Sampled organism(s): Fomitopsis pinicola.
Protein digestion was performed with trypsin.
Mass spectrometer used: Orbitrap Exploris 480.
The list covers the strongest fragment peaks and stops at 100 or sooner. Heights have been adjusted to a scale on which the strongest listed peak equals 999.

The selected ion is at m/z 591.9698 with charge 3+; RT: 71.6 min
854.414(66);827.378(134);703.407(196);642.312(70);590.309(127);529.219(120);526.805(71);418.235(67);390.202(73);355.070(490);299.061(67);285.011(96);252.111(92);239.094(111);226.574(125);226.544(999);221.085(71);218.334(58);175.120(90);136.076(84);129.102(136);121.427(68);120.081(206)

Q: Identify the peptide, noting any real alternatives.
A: NHNYIANMLLSINEK
Reliability: firm, 99%
Could also be: n/a

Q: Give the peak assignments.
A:
| m/z | ion |
|---|---|
| 390.20 | y3 |
| 590.31 | y5 |
| 703.41 | y6 |
| 252.11 | b2 |
| 529.22 | b4 |
| 642.31 | b5 |
| 827.38 | b7 |
| 129.10 | y1-H2O |
| 136.08 | immonium Y |

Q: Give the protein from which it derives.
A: Heme peroxidase (FOMPIDRAFT_1052690, S8DVE2, Fomitopsis schrenkii), residues 295 to 309 (shared; other genes: 1).

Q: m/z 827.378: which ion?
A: The m/z 827.378 peak is b7, meaning the first 7 residues (NHNYIAN), charge 1+.

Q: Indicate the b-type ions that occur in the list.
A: b2, b4, b5 and b7.